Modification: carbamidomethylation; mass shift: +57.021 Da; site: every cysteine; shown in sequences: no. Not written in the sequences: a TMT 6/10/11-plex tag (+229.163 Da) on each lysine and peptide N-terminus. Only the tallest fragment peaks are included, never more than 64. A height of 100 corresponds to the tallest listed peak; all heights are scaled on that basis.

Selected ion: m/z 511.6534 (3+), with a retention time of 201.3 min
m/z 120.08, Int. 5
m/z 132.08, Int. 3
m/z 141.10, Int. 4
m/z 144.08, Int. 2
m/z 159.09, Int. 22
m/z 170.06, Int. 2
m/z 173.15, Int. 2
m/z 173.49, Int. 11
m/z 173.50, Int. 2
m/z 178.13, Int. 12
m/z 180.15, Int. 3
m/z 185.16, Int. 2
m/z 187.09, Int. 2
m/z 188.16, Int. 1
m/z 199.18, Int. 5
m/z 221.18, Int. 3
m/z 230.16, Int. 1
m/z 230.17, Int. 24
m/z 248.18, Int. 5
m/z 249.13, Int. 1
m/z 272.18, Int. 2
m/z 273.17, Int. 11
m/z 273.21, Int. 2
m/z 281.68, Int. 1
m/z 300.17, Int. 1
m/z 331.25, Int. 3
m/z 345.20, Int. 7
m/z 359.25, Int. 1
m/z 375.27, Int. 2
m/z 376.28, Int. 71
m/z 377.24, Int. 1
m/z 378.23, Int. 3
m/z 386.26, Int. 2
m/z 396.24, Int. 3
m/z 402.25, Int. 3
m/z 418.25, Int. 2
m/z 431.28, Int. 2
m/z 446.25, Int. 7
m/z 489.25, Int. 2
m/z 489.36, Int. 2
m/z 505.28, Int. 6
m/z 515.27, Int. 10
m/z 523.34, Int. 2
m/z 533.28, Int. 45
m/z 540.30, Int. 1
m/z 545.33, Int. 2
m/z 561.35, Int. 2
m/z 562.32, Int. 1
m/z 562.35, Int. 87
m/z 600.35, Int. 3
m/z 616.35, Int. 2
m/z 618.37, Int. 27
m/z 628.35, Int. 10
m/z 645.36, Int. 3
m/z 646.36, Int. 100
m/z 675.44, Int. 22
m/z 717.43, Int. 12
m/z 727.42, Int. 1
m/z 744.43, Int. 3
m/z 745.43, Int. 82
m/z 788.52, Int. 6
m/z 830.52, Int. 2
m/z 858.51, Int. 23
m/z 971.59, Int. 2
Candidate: DTSLVLLWK
P(correct): 99%
Chemical formula: C67[13C]8H123N13[15N]2O18
Precursor mass error: +0.3 ppm
Backbone bonds with an ion: 8 of 8
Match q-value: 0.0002
Assigned peaks:
  376.28 y1
  562.35 y2
  281.68 y2(2+)
  675.44 y3
  788.52 y4
  345.20 b1
  446.25 b2
  533.28 b3
  646.36 b4
  745.43 b5
  858.51 b6
  971.59 b7
  359.25 y1-NH3
  545.33 y2-NH3
  273.17 y2-NH3(2+)
  515.27 b3-H2O
  628.35 b4-H2O
  727.42 b5-H2O
  418.25 a2
  505.28 a3
  618.37 a4
  717.43 a5
  830.52 a6
  272.18 LW-CO internal
  300.17 LW internal
  159.09 immonium W
  230.17 intact tag

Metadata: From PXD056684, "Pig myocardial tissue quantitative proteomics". The sample originates from Sus scrofa domesticus. Sample conditions: strain: Large White; material: myocardial tissue. The proteins had been digested by trypsin. Acquisition: HCD on Orbitrap Fusion.